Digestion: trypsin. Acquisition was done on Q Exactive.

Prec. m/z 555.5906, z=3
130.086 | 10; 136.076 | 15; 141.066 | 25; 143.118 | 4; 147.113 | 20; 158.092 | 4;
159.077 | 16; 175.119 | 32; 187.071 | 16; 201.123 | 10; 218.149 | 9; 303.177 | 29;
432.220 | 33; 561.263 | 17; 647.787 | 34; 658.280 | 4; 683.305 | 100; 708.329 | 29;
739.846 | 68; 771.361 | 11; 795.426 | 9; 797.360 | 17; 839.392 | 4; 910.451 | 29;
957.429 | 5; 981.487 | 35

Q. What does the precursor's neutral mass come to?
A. 1663.750 Da, calculated as (m/z − 1.00728) × 3.

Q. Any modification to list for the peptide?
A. Negative.

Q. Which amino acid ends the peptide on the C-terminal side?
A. Arginine, symbol R.

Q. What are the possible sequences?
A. ADLAEREGDFEEAGR 99%

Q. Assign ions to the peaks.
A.
175.119: y1
303.177: y3
432.220: y4
561.263: y5
708.329: y6
647.787: y11 2+
683.305: y12 2+
739.846: y13 2+
797.360: y14 2+
187.071: b2
957.429: b9
158.092: y1-NH3
159.077: a2

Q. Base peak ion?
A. m/z 683.305 is identified as y12 2+, representing the last 12 residues (AEREGDFEEAGR), charge 2+.

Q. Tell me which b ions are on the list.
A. b2 and b9.

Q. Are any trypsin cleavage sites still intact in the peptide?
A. missed=1; after R6.

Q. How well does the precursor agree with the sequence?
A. We calculate m/z 555.5885, so the error is +3.7 ppm.